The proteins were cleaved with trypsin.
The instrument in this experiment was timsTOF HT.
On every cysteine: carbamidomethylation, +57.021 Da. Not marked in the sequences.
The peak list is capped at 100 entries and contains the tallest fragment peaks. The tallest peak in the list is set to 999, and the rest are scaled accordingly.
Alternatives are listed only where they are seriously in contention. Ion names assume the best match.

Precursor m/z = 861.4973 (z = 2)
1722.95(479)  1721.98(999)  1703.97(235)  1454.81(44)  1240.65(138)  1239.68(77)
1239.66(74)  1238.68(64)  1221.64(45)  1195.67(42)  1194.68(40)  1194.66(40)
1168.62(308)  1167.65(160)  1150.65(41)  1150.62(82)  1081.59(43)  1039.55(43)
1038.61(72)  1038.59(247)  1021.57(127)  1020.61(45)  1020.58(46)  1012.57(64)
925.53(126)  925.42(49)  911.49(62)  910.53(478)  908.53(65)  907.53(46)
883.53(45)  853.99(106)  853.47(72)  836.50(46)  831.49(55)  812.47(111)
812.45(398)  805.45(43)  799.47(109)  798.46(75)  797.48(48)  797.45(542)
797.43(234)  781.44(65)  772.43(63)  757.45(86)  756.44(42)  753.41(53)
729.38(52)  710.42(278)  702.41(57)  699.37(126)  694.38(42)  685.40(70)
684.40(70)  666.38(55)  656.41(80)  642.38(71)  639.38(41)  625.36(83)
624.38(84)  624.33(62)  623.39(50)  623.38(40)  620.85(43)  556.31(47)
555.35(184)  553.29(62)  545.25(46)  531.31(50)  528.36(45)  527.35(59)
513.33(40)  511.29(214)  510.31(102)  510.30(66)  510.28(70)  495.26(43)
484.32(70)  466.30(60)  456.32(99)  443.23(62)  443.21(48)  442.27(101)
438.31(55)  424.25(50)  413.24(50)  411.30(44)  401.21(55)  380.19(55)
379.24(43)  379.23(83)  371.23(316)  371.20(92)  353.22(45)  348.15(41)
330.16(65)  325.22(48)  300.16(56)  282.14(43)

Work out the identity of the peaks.
mz,ion
510.30,y4
623.39,y5
710.42,y6
797.45,y7
910.53,y8
1038.59,y9
1167.65,y10
1238.68,y11
371.23,b4
484.32,b5
555.35,b6
684.40,b7
812.45,b8
925.53,b9
1012.57,b10
380.19,y3-NH3
1020.58,y9-H2O
1021.57,y9-NH3
511.29,y9-NH3²⁺
1150.62,y10-NH3
1221.64,y11-NH3
353.22,b4-H2O
466.30,b5-H2O
666.38,b7-H2O
907.53,b9-H2O
1081.59,b11-H2O
1194.68,b12-H2O
1195.67,b12-NH3
456.32,a5
527.35,a6
1721.98,p
442.27,internal SILQ
1239.68,y11 isotope

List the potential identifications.
IGLSLAEQISSILQIH
Est. probability: 99%
Runners-up: none in contention

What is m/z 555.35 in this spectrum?
The ion at m/z 555.35 is b6, corresponding to the first 6 residues (IGLSLA), charge 1+.

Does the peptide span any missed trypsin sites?
The peptide contains none.

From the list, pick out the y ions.
y4, y5, y6, y7, y8, y9, y10 and y11.